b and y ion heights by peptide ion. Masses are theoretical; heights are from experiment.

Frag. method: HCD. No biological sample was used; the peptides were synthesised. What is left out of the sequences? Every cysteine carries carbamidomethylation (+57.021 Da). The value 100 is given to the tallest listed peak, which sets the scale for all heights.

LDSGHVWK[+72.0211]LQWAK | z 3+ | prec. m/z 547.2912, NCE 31
147.113 | 55 y1
218.150 | 48 y2
229.118 | 53 b2
255.619 | 6 b5++
316.150 | 70 b3
323.190 | 7 y5++
404.229 | 43 y3
423.248 | 9 y6++
498.251 | 16 b8++
510.231 | 24 b5
532.288 | 56 y4
554.793 | 4 b9++
609.299 | 20 b6
634.351 | 35 y9++
645.372 | 45 y5
706.378 | 56 y11++
763.891 | 100 y12++
795.378 | 12 b7
845.488 | 26 y6
995.495 | 26 b8
1031.567 | 92 y7
1108.579 | 2 b9
1130.636 | 53 y8
1324.716 | 1 y10

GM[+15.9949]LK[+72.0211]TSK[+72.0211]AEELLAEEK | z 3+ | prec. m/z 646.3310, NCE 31
147.113 | 82 y1
205.064 | 30 b2
276.155 | 34 y2
295.163 | 17 y5++
318.148 | 18 b3
351.705 | 6 y6++
405.198 | 68 y3
476.235 | 61 y4
518.264 | 17 b4
553.774 | 19 b9++
589.319 | 100 y5
618.295 | 5 b10++
702.403 | 56 y6
706.344 | 10 b6
831.446 | 57 y7
906.460 | 42 b7
940.482 | 2 y15++
960.488 | 78 y8
977.497 | 2 b8
1031.526 | 51 y9
1235.582 | 15 b10

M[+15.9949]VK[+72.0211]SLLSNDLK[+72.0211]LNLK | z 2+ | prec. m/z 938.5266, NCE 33
147.113 | 20 y1
247.111 | 23 b2
260.197 | 17 y2
374.240 | 27 y3
447.227 | 100 b3
487.324 | 36 y4
534.259 | 13 b4
647.343 | 9 b5
687.440 | 25 y5
715.417 | 4 y12++
760.427 | 7 b6
800.524 | 19 y6
915.551 | 11 y7
1029.594 | 18 y8
1116.626 | 79 y9
1229.710 | 54 y10
1342.794 | 21 y11
1429.826 | 46 y12
1629.942 | 18 y13

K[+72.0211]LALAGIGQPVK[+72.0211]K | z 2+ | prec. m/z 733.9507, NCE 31
147.113 | 31 y1
314.207 | 46 b2
347.229 | 22 y2
385.245 | 100 b3
446.297 | 1 y3
498.329 | 12 b4
543.350 | 70 y4
569.366 | 5 b5
626.387 | 6 b6
671.409 | 3 y5
728.430 | 29 y6
739.471 | 5 b7
796.493 | 1 b8
841.514 | 10 y7
969.573 | 41 y9
1082.657 | 15 y10
1120.672 | 1 b11
1153.694 | 42 y11
1266.778 | 3 y12
1320.789 | 1 b12

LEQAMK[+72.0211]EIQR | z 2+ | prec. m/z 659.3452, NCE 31
175.119 | 40 y1
243.134 | 62 b2
303.178 | 32 y2
371.193 | 44 b3
373.214 | 4 y5++
416.262 | 39 y3
438.734 | 14 y6++
442.230 | 19 b4
474.253 | 3 y7++
538.282 | 8 y8++
545.304 | 63 y4
573.270 | 4 b5
745.420 | 77 y5
773.386 | 1 b6
876.461 | 83 y6
902.429 | 4 b7
947.498 | 100 y7
1015.513 | 1 b8
1075.556 | 71 y8
1143.571 | 1 b9
1204.599 | 5 y9

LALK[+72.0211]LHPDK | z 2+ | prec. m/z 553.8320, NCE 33
147.113 | 40 y1
185.128 | 67 b2
262.140 | 14 y2
298.213 | 6 b3
359.193 | 100 y3
405.229 | 7 y6++
461.771 | 35 y7++
496.251 | 26 y4
497.290 | 13 y8++
498.329 | 11 b4
609.336 | 43 y5
809.452 | 60 y6
922.536 | 66 y7
960.551 | 10 b8
993.573 | 43 y8